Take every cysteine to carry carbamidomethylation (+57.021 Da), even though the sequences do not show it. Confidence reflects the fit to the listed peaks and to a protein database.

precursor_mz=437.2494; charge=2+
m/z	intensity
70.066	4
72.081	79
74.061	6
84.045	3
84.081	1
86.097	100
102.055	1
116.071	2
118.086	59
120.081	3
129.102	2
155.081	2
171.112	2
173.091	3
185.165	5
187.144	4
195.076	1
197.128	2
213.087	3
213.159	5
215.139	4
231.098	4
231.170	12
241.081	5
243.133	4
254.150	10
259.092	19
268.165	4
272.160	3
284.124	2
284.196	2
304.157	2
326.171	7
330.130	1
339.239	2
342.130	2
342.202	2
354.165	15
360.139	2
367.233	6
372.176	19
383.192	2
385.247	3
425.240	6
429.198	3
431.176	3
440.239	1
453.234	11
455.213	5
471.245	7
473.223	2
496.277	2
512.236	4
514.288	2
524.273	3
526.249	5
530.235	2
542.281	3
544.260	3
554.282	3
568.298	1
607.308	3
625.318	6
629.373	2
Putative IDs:
1. EEIVATLV	near certain
Modified residues: none
Formula: C39H68N8O14
Calculated monoisotopic mass: 872.4855 Da
Precursor error: -1.4 ppm
Matched intensity: 81%
Bond coverage: 6 of 7
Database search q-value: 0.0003
Protein: Meso-diaminopimelate D-dehydrogenase (PBR_1759, D8DYD8)
Residues: 292-299
Species: Segatella baroniae
Stretches of unproven order: none
What each peak is: 86.097 is imm. L/I, 72.081 is imm. V, 118.086 is y1, 372.176 is b3, 259.092 is b2, 354.165 is b3-H2O, 231.170 is y2, 453.234 is b4-H2O, 254.150 is int(VAT-H2O), 471.245 is b4, 625.318 is b6-H2O, 74.061 is imm. T, 213.159 is y2-H2O, 241.081 is b2-H2O, 231.098 is a2, 187.144 is int(TL-CO), 215.139 is int(TL), 243.133 is int(EI), 542.281 is b5, 272.160 is int(VAT), 524.273 is b5-H2O, 173.091 is int(AT), 84.045 is imm. E-H2O, 385.247 is y4-H2O, 171.112 is int(VA), 197.128 is int(TL-H2O), 155.081 is int(AT-H2O), 514.288 is a5, 342.202 is int(EIV), 284.196 is int(IVA), 102.055 is a1

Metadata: The sample comes from Segatella baroniae B14. Sample conditions: strain: B14; material: cells; medium: M2-B. Proteolytic enzyme: trypsin. Mass spectrometer: Q Exactive HF. Fragmentation method: HCD.